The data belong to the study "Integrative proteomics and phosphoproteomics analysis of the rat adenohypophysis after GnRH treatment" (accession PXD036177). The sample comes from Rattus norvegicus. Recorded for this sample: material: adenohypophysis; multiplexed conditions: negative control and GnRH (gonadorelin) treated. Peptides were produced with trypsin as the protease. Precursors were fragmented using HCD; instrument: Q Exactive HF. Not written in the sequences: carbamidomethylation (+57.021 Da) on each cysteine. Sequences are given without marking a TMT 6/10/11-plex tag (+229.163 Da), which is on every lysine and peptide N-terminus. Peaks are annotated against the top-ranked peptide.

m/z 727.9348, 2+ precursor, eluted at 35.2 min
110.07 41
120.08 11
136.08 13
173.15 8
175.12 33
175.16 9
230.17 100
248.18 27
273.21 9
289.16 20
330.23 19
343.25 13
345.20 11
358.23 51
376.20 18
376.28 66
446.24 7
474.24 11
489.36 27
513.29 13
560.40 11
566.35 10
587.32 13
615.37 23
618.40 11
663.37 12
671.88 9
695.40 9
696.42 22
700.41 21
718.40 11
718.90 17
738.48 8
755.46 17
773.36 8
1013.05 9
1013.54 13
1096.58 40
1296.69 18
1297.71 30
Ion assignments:
ion	m/z
y1	376.28
y2	489.36
y3	618.40
y4	755.46
b1	345.20
b2	474.24
b3	587.32
b4	700.41
a2	446.24
Imm-H	110.07
tag ion	230.17
Best candidate: DELIHELK, confident
Modified residues: only the fixed ones
Elemental formula: C60[13C]8H113N13[15N]2O19
Theoretical neutral mass: 1453.8546 Da
Precursor error: +0.3 ppm
Matched intensity: 40%
Bonds covered: 7 of 7
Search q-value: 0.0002
Observed mass: 1453.855 Da
Residues whose order the peaks leave open: none